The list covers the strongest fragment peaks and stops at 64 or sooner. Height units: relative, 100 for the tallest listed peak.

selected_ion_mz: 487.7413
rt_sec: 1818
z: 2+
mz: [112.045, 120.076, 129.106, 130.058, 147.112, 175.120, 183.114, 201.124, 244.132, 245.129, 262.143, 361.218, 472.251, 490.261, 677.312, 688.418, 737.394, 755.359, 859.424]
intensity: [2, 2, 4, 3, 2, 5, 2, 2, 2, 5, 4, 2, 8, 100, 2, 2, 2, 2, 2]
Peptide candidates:
1. KDGSPLDDK	85%
Mods: none
Formula: C40H67N11O17
Monoisotopic mass: 973.4716 Da
Explained intensity: 78%
Cleavages seen: 4 of 8
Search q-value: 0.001
Neutral mass: 973.468 Da
Fragment assignments: {"147.112": "y1+", "262.143": "y2+", "490.261": "y4+", "244.132": "b2+", "472.251": "y4-H2O+"}

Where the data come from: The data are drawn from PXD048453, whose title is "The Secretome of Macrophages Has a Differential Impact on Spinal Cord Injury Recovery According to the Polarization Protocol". The sample was sourced from Mus musculus. Sample conditions: strain: C57BL/6; material: secretome (conditioned medium) of spleen-derived macrophages; medium: RPMI with 1% penicillin-streptomycin (serum-free, 12 h conditioning). The peptides result from digestion with trypsin. The experiment used TripleTOF 6600 as its mass spectrometer.